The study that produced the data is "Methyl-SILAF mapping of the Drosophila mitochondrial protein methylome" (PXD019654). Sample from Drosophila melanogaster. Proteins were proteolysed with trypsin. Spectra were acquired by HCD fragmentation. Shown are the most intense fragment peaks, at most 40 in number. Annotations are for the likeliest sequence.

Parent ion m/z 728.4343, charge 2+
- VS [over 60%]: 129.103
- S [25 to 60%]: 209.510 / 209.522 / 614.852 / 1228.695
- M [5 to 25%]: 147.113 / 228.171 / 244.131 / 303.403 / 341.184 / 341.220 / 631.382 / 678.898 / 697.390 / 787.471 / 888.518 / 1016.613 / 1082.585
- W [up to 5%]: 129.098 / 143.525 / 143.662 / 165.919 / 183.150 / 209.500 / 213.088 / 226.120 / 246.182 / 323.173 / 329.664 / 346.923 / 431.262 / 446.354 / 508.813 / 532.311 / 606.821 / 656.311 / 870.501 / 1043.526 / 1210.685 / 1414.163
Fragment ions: [(147.113, "y1"), (246.182, "y2"), (431.262, "y4"), (532.311, "y5"), (631.382, "y6"), (787.471, "y8"), (888.518, "y9"), (1016.613, "y10"), (508.813, "y10²⁺"), (1228.695, "y12"), (614.852, "y12²⁺"), (678.898, "y13²⁺"), (228.171, "b2"), (1210.685, "b12"), (129.103, "y1-H2O"), (870.501, "y9-H2O"), (341.184, "internal KPD")]
Leading candidate: VKPDKTGVVTQGVK
ID confidence: firm, 99%
Calculated monoisotopic mass: 1454.8457 Da | Error: +5.7 ppm | Matched intensity: 61% | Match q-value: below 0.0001 | Protein: Electron transfer flavoprotein subunit beta (Etfb, Q8MR58) | Protein positions: 21-34